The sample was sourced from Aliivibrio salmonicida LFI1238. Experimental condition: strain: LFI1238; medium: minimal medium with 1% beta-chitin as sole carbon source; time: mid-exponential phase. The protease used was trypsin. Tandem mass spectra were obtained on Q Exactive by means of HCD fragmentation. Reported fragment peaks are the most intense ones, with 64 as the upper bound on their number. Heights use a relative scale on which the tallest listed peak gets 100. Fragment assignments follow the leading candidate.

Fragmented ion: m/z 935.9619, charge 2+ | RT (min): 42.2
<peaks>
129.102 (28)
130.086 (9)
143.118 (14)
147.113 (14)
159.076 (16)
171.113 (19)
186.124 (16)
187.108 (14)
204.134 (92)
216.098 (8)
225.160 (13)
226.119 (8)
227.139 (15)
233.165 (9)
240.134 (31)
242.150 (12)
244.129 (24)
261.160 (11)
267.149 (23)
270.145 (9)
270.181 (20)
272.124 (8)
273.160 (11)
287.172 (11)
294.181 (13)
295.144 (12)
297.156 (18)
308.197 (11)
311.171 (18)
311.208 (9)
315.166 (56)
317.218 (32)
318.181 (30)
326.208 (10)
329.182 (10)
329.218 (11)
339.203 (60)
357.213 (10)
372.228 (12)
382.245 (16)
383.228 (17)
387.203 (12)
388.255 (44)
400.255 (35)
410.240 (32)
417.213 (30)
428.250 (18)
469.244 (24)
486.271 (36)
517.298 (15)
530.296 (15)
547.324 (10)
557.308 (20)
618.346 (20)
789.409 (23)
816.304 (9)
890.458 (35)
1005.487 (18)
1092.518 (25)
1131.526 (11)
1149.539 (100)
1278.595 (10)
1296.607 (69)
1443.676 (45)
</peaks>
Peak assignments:
y1 +K	147.113
y2 +G	204.134
y3 +I	317.218
y4 +A	388.255
y5 +E	517.298
y6 +T	618.346
y8 +GN	789.409
y9 +T	890.458
y10 +D	1005.487
y11 +S	1092.518
y12 +G	1149.539
y13 +F	1296.607
y14 +F	1443.676
b2 +AS	159.076
b4 +VG	315.166
b5 +L	428.250
y1-H2O	129.102
y1-NH3	130.086
y2-H2O	186.124
y2-NH3	187.108
y12-H2O	1131.526
y13-H2O	1278.595
b3-H2O	240.134
b4-H2O	297.156
b5-H2O	410.240
b6-H2O	557.308
a4	287.172
a5	400.255
internal GL-CO	143.118
internal GL	171.113
internal NT	216.098
internal SVG-H2O	226.119
internal LF-CO	233.165
internal AIG	242.150
internal SVG	244.129
internal LF	261.160
internal FF-CO	267.149
internal VGL	270.181
internal FF	295.144
internal GLF	318.181
internal SVGL	357.213
Putative peptide: ASVGLFFGSDTGNTEAIGK (confidence 0.99)
Error: -0.9 ppm; Intensity explained: 74%; Bond coverage: 15 of 18; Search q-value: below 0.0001; Protein: Flavodoxin (fldA, B6EHM0); Protein positions: 2-20; Measured neutral mass: 1869.909 Da; Residues the ladder does not order: A1-S2, V3-G4, G12-N13